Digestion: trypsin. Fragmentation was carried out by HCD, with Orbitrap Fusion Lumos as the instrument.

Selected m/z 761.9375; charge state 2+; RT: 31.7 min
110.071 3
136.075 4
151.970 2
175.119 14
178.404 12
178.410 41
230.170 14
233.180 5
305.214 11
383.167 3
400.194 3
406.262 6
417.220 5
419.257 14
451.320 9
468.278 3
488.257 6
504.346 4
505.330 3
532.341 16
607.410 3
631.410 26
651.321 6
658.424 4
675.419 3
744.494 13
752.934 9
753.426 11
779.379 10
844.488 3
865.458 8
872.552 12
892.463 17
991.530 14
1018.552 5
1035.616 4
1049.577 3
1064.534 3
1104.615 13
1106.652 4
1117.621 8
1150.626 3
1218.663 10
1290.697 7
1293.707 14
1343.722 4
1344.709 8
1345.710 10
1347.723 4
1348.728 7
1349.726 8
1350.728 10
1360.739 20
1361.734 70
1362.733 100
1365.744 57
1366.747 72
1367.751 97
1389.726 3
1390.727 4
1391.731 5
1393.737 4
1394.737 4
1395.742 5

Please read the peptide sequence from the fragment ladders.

The precursor appears at m/z 761.9375 with charge 2+; its neutral mass is 1521.860 Da.

y-ion ladder, read starting at the C-terminus, from H2O plus a proton (19.018):
y1 175.119: +156.101 = R
y? 417.220: +242.101 = a gap, perhaps N + Q
y? 488.257: +71.037 = A
y? 651.321: +163.064 = Y
y? 779.379: +128.058 = Q
y? 892.463: +113.084 = L/I
y? 991.530: +99.067 = V
y? 1104.615: +113.085 = L/I
Beyond the last y ion, up to the whole peptide (MH+): 418.25 = N with the terminal +304.21

Take a proton (1.007) as the start and read the b series from the N-terminus:
b1 419.257: +418.250 = N with the terminal +304.21
b2 532.341: +113.084 = L/I
b3 631.410: +99.069 = V
b4 744.494: +113.084 = L/I
b5 872.552: +128.058 = Q
b6 1035.616: +163.064 = Y
b7 1106.652: +71.036 = A

Partial sequence: [TMTpro]-NLVLQYA<gap 242.101>R. Leu and Ile weigh the same, so both are written L.

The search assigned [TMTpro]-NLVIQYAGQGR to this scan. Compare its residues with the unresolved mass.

GQG weighs 242.102, for the gap of 242.101.
Its calculated mass is 1521.859 Da, and the precursor gives 1521.860.

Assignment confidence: 0.99
Labelled peaks: b3 631.410; y8 892.463; b2 532.341; y1 175.119; y9 991.530; b1 419.257; y10 1104.615; b4 744.494; b5 872.552; p-NH3²⁺ 753.426; intact tag 305.214; y7 779.379; p-H2O²⁺ 752.934; y5 488.257; y6 651.321; y4 417.220; b6 1035.616; a2 504.346; b7 1106.652; imm(Y) 136.075; y4-NH3 400.194